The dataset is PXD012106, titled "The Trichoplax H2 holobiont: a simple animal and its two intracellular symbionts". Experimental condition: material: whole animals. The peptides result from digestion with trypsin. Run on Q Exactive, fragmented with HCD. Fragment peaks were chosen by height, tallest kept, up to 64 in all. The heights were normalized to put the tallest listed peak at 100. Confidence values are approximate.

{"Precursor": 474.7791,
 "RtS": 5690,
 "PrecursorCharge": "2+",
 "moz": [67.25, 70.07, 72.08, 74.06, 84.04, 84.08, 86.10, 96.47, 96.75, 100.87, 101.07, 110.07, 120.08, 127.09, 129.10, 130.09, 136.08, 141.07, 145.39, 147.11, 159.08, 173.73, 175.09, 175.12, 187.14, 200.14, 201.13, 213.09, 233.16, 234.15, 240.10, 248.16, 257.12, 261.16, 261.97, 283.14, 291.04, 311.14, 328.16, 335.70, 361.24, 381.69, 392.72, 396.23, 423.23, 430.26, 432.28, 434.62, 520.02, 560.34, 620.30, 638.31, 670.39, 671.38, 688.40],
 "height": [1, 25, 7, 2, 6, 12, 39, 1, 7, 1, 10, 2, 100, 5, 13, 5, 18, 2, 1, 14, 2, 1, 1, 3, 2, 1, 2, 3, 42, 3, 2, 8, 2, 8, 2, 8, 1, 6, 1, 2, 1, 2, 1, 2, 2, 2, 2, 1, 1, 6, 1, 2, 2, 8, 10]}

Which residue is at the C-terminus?
Lysine (K)

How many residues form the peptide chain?
Its length is 8 residues.

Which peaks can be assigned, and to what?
{"y1 +K": 147.11, "y2 +T": 248.16, "y3 +I": 361.24, "y4 +A": 432.28, "y5 +Q": 560.34, "y6 +Q": 688.40, "b2 +FL": 261.16, "y1-H2O": 129.10, "y1-NH3": 130.09, "y6-H2O": 670.39, "y6-NH3": 671.38, "y6-H2O 2+": 335.70, "a2": 233.16, "int QQ": 257.12, "int QQA": 328.16, "imm T": 74.06, "imm Q-NH3": 84.04, "imm K-NH3": 84.08, "imm L/I": 86.10, "imm Q": 101.07, "imm F": 120.08}

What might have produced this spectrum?
FLQQAITK (0.99)